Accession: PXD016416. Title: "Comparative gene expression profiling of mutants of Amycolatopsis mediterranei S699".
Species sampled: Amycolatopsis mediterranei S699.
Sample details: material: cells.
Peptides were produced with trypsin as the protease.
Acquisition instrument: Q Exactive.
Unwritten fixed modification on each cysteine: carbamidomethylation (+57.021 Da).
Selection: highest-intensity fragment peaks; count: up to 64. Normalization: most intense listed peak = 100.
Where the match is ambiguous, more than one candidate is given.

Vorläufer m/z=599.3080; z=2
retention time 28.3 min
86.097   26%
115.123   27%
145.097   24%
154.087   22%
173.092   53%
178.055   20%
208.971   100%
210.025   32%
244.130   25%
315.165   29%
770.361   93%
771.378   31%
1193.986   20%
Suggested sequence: TAAALGPGEDAPK 90%
Mods: none | Chemical formula: C51H84N14O19 | Error: -1.9 ppm | From protein: DUF4439 domain-containing protein (RAM_32520, A0A9R0P2J6) | Protein's organism: Amycolatopsis mediterranei | Neutral mass: 1196.601 Da
Interpreted peaks: 86.10 [imm L/I]; 145.10 [a2]; 173.09 [b2]; 244.13 [b3]; 315.17 [b4]; 770.36 [y8]